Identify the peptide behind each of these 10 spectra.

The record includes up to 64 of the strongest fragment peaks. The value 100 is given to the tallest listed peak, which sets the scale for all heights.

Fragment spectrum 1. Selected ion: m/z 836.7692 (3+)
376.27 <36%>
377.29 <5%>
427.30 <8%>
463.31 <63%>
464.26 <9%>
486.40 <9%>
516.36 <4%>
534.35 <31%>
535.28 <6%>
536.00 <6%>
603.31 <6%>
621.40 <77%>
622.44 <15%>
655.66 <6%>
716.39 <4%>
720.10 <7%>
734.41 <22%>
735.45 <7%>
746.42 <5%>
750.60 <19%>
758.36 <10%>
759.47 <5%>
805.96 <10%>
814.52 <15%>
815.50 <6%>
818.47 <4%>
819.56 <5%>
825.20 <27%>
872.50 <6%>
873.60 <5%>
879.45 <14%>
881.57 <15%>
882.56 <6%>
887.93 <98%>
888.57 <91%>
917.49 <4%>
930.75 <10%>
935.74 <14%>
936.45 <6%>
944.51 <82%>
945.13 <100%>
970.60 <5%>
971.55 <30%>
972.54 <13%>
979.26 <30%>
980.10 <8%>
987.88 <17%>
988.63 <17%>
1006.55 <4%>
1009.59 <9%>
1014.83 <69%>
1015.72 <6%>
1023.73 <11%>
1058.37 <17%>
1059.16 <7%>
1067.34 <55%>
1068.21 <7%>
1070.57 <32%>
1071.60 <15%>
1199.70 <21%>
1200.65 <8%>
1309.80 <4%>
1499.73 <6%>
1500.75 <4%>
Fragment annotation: 376.27 y1; 377.29 y1 M+1; 463.31 y2; 464.26 y2 M+1; 486.40 b7++; 516.36 y3-H2O; 534.35 y3; 535.28 y3 M+1; 603.31 y4-H2O; 621.40 y4; 622.44 y4 M+1; 716.39 y5-H2O; 720.10 y11++; 734.41 y5; 735.45 y5 M+1; 750.60 b12++; 758.36 b5; 759.47 b5 M+1; 814.52 b13++; 872.50 b6; 881.57 y6; 882.56 y6 M+1; 887.93 b14++; 935.74 b15-H2O++; 944.51 b15++; 971.55 b7; 972.54 b7 M+1; 979.26 b16-H2O++; 987.88 b16++; 1009.59 y7; 1014.83 b17-H2O++; 1023.73 b17++; 1067.34 b18++; 1070.57 b8; 1071.60 b8 M+1; 1199.70 b9; 1200.65 b9 M+1; 1309.80 y10; 1499.73 b12; 1500.75 b12 M+1
Candidate sequences:
#1 [TMT6plex]-GEDNINVVEGNEQFISASK[TMT6plex] [99%]

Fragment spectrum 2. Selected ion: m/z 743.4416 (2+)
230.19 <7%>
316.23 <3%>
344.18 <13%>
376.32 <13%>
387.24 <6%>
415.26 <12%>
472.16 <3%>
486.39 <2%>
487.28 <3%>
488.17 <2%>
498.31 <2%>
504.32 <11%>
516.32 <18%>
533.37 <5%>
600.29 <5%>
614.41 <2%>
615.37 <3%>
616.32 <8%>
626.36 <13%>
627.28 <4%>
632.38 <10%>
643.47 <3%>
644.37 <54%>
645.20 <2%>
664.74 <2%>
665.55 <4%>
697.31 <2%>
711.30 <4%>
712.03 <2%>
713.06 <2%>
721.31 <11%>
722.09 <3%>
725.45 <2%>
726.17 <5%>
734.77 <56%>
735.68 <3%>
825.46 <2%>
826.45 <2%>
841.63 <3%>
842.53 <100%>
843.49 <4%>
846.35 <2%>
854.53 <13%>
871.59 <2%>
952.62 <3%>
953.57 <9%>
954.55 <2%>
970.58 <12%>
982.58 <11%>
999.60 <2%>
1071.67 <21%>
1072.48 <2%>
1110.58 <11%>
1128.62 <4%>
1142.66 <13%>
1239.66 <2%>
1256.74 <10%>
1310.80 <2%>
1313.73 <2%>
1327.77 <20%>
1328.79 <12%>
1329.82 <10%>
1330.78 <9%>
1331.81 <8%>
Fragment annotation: 316.23 a1; 344.18 b1; 376.32 y1; 387.24 a2; 415.26 b2; 487.28 y2-NH3; 498.31 b3-H2O; 504.32 y2; 516.32 b3; 614.41 y3-H2O; 615.37 y3-NH3; 616.32 a4; 626.36 b4-H2O; 632.38 y3; 644.37 b4; 645.20 b4 M+1; 734.77 parent-H2O++; 842.53 y5; 843.49 y5 M+1; 854.53 b6; 952.62 y6-H2O; 953.57 y6-NH3; 970.58 y6; 982.58 b7; 1071.67 y7; 1072.48 y7 M+1; 1110.58 b8; 1142.66 y8
Candidate sequences:
#1 [TMT6plex]-NATQPLQQK[TMT6plex] [99%]

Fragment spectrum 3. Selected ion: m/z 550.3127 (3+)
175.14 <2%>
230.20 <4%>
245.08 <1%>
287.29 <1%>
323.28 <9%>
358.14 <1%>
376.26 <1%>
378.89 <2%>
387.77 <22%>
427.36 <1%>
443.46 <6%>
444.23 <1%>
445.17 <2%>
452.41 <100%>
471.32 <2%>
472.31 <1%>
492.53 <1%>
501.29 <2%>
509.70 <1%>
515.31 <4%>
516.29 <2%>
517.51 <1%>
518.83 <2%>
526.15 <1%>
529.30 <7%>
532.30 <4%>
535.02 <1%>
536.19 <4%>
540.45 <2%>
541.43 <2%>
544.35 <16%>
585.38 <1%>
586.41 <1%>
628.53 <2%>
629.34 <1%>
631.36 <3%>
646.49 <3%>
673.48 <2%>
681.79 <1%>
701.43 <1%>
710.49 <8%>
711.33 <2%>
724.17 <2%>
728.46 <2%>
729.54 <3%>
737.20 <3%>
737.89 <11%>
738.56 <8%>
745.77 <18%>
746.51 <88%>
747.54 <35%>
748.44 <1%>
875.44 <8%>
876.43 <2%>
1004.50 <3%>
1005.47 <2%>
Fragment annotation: 175.14 y1; 323.28 y3++; 387.77 y4++; 443.46 y5-H2O++; 445.17 b3; 452.41 y5++; 515.31 y2-NH3; 516.29 y2-NH3 M+1; 532.30 y2; 544.35 b4; 631.36 b5; 646.49 y9++; 737.89 b10++; 746.51 b6; 747.54 b6 M+1; 875.44 b7; 876.43 b7 M+1; 1004.50 b8; 1005.47 b8 M+1
Candidate sequences:
#1 [TMT6plex]-GASVSDEELK[TMT6plex]R [99%]

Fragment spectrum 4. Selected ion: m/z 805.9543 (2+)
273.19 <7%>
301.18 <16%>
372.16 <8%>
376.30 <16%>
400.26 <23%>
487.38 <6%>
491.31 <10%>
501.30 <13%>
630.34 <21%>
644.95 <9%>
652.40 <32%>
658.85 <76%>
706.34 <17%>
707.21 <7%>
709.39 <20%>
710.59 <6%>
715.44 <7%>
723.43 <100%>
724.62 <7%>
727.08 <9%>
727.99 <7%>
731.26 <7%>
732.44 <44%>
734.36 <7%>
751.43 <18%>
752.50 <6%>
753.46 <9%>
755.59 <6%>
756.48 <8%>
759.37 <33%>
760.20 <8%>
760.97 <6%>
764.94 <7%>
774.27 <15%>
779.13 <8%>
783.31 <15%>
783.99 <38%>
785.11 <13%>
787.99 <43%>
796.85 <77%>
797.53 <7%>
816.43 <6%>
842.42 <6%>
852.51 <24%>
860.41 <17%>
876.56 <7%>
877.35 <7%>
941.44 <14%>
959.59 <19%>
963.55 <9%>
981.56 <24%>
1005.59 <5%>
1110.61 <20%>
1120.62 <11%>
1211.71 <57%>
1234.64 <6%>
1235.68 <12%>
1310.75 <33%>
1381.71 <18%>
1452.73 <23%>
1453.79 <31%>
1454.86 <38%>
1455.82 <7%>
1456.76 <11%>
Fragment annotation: 273.19 a1; 301.18 b1; 372.16 a2; 400.26 b2; 491.31 y6++; 501.30 b3; 630.34 b4; 652.40 y3; 658.85 b8++; 723.43 b9++; 734.36 y4-NH3; 751.43 y4; 752.50 y4 M+1; 759.37 b5; 760.20 b5 M+1; 796.85 parent-H2O++; 842.42 b6-H2O; 852.51 y5; 860.41 b6; 941.44 b7-H2O; 959.59 b7; 963.55 y6-H2O; 981.56 y6; 1110.61 y7; 1211.71 y8; 1310.75 y9
Candidate sequences:
#1 [TMT6plex]-AVTEETVK[TMT6plex]EF [99%]

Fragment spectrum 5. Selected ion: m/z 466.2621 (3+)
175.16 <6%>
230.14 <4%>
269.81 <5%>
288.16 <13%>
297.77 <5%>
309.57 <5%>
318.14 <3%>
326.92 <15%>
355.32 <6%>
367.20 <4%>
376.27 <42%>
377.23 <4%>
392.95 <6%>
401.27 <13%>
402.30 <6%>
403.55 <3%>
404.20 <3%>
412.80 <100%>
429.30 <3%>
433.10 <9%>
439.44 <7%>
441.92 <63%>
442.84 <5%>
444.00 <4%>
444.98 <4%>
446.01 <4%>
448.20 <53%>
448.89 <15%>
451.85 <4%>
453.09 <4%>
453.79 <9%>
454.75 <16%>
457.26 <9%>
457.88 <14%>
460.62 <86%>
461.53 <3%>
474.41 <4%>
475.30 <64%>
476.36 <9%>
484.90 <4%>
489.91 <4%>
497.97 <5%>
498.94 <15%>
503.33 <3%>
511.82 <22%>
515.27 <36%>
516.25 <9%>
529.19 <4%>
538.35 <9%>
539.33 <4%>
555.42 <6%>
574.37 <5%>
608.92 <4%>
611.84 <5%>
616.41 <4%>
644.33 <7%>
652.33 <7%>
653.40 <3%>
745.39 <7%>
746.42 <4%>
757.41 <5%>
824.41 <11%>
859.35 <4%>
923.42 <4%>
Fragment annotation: 175.16 y1; 288.16 y2; 326.92 y5++; 401.27 y3; 441.92 y7++; 460.62 parent-H2O+++; 498.94 b7++; 515.27 b3; 516.25 b3 M+1; 538.35 y4; 539.33 y4 M+1; 555.42 b8++; 611.84 b9++; 616.41 b4; 652.33 y5; 653.40 y5 M+1; 745.39 b5; 746.42 b5 M+1; 859.35 b6
Candidate sequences:
#1 [TMT6plex]-VADTENHLIR [99%]

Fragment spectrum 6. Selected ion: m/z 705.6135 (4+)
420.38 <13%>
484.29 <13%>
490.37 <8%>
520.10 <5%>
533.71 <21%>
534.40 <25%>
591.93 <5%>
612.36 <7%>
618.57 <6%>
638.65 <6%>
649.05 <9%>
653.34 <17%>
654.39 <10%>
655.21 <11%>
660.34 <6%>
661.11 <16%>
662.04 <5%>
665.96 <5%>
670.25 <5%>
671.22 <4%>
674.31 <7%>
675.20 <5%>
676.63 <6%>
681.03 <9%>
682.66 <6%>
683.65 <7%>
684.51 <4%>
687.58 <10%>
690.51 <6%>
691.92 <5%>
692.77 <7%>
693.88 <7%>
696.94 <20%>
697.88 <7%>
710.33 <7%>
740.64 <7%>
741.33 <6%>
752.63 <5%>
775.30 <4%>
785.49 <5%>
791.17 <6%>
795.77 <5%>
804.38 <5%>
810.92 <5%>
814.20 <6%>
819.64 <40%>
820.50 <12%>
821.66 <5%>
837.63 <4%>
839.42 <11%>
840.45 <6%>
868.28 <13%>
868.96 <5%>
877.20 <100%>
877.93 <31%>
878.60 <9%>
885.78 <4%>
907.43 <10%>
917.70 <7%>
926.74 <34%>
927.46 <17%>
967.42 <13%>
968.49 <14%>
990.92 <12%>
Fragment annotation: 420.38 b5++; 490.37 b2; 653.34 b3; 710.33 b4; 819.64 y15++; 839.42 b5; 840.45 b5 M+1; 877.20 y16++; 926.74 y17++; 967.42 b6; 990.92 y18++
Candidate sequences:
#1 [TMT6plex]-FLYGEQVDGTAFVIFGVQDGDRR picked at isotope +1 [90%]

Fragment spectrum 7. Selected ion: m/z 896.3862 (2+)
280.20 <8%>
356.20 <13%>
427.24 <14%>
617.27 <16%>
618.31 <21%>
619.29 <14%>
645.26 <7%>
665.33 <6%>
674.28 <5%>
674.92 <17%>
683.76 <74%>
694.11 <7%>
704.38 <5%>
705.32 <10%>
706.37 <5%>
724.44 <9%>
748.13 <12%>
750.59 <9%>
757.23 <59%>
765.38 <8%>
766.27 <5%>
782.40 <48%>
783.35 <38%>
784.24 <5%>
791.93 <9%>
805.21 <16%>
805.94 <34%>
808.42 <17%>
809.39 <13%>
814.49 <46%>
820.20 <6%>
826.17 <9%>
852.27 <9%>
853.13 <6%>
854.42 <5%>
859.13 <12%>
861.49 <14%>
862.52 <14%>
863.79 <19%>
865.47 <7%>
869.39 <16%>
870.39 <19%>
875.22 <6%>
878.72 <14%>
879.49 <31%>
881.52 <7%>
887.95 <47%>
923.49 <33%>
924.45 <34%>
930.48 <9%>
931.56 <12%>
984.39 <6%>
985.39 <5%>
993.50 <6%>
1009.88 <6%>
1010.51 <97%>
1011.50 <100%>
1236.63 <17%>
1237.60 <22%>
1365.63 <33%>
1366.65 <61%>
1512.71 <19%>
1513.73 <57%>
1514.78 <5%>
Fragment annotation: 280.20 y2; 427.24 y3; 617.27 a3; 645.26 b3; 765.38 y6-NH3; 766.27 y6-NH3 M+1; 782.40 y6; 808.42 b4; 869.39 y7; 923.49 b5; 984.39 y8; 993.50 b6-NH3; 1010.51 b6; 1236.63 b8; 1365.63 b9; 1512.71 b10
Candidate sequences:
#1 [TMT6plex]-WNDYDSPEEFNF [99%]

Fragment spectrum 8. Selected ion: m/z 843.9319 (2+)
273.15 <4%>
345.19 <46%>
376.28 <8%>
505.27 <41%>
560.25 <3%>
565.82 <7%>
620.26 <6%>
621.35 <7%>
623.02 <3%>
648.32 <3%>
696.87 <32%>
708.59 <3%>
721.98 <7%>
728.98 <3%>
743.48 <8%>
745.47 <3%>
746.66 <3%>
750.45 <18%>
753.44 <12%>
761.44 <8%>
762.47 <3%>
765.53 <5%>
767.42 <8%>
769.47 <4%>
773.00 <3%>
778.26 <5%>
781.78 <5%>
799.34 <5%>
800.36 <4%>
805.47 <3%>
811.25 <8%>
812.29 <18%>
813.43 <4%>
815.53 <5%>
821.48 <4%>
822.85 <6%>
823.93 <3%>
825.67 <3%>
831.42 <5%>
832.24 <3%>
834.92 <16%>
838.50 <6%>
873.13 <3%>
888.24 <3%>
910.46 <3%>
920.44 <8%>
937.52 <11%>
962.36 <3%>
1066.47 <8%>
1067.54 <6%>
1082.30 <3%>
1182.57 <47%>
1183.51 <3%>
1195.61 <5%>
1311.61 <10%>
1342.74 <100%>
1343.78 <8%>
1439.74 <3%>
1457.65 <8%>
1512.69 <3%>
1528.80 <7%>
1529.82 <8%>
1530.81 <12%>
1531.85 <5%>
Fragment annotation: 345.19 b1; 376.28 y1; 505.27 y2; 620.26 y3; 621.35 b3; 750.45 b4; 767.42 y4; 831.42 b5-H2O; 832.24 b5-H2O M+1; 834.92 parent-H2O++; 838.50 y5; 920.44 b6; 937.52 y6; 1066.47 y7; 1067.54 b7; 1182.57 b8; 1183.51 b8 M+1; 1195.61 y8; 1311.61 b9; 1342.74 y9; 1343.78 y9 M+1
Candidate sequences:
#1 [TMT6plex]-N[Deamidated]FEEVAFDEK[TMT6plex] [99%]

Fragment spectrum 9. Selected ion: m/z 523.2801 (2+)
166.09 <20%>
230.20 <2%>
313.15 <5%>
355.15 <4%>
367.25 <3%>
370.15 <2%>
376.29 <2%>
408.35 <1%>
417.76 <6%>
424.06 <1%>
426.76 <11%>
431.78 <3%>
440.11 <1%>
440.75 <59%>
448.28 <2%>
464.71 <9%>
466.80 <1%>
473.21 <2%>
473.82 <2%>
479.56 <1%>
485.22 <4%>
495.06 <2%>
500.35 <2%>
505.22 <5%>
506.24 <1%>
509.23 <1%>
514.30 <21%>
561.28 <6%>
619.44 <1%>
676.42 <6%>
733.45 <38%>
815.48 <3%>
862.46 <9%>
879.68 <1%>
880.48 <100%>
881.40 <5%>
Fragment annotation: 166.09 y1; 313.15 y2; 370.15 y3; 448.28 b2; 485.22 y4; 514.30 parent-H2O++; 561.28 b3; 676.42 b4; 733.45 b5; 862.46 b6-H2O; 880.48 b6; 881.40 b6 M+1
Candidate sequences:
#1 [TMT6plex]-FALDGFF [99%]

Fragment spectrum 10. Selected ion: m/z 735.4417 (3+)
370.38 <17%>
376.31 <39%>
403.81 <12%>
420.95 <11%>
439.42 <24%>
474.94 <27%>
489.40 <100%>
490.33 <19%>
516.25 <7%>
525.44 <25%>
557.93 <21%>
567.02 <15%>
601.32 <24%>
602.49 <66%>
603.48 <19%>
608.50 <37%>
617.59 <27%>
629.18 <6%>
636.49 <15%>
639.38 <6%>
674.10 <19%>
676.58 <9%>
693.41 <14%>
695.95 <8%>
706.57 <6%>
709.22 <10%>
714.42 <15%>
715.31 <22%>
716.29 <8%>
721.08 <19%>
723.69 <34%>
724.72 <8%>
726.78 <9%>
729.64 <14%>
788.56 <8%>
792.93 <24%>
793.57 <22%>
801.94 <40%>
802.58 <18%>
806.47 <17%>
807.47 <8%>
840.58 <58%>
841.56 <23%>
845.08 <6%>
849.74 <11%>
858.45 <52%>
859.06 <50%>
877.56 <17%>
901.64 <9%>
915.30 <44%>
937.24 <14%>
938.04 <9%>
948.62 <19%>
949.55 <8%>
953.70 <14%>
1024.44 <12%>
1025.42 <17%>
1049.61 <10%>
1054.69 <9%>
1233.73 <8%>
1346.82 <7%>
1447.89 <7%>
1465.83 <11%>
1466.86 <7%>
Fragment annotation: 370.38 y4++; 376.31 y1; 420.95 y5++; 439.42 b7++; 474.94 b8++; 489.40 y2; 490.33 y2 M+1; 516.25 b9-H2O++; 525.44 b9++; 567.02 b10-H2O++; 602.49 y3; 603.48 y3 M+1; 617.59 b11-H2O++; 629.18 y9++; 636.49 b4; 674.10 b12-H2O++; 693.41 b5; 729.64 parent-H2O+++; 788.56 b6-H2O; 792.93 b14-H2O++; 801.94 b14++; 806.47 b6; 807.47 b6 M+1; 840.58 y5; 841.56 y5 M+1; 849.74 b15-H2O++; 858.45 b15++; 877.56 b7; 915.30 b16++; 948.62 b8; 949.55 b8 M+1; 953.70 y6; 1049.61 b9; 1054.69 y7; 1233.73 b11-H2O; 1346.82 b12-H2O; 1447.89 b13-H2O; 1465.83 b13; 1466.86 b13 M+1
Candidate sequences:
#1 [TMT6plex]-TFASGLAATTTITHLLK[TMT6plex] [99%]

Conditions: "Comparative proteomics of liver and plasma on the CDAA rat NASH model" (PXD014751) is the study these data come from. Sample organism: Rattus norvegicus. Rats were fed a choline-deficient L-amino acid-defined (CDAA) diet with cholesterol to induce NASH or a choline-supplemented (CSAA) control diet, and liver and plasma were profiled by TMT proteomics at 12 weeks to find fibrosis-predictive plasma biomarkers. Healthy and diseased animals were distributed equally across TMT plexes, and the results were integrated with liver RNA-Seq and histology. The sample: strain: Han Wistar (RjHan:WI); time: 12 weeks on diet; diet: CDAA and CSAA animals mixed in one TMT plex. Proteolytic enzyme: trypsin. Mass spectrometer: Orbitrap Fusion Lumos. Fragmentation method: CID. Low-resolution MS/MS; allow 0.5 m/z on fragment masses.